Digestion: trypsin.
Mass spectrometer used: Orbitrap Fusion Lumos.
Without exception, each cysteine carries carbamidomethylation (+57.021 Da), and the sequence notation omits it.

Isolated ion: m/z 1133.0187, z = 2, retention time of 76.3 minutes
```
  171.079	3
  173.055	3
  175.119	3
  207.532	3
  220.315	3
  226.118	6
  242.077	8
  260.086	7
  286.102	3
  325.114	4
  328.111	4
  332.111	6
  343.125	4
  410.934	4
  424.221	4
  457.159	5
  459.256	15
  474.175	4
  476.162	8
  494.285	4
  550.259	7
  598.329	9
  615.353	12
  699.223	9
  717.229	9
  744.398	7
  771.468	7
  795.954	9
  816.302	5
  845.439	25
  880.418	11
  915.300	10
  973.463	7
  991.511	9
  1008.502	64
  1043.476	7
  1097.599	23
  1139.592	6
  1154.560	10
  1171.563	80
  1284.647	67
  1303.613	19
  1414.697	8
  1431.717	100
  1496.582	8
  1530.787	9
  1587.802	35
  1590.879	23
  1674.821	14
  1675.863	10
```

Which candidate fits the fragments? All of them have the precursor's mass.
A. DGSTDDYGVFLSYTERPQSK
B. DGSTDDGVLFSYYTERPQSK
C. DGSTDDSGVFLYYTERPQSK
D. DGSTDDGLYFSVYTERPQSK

C
How many b and y ions does each candidate match? 9 for A, 10 for B, 14 for C and 9 for D.

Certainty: confident
What each peak is:
* 173.055 = b2
* 226.118 = internal PQ
* 242.077 = b3-H2O
* 260.086 = b3
* 343.125 = b4-H2O
* 424.221 = internal FLY
* 459.256 = y4
* 476.162 = b5
* 550.259 = internal YTER
* 598.329 = y5-NH3
* 615.353 = y5
* 717.229 = b8-H2O
* 744.398 = y6
* 816.302 = b9-H2O
* 845.439 = y7
* 1008.502 = y8
* 1171.563 = y9
* 1284.647 = y10
* 1414.697 = y11-NH3
* 1431.717 = y11
* 1530.787 = y12
* 1587.802 = y13
* 1674.821 = y14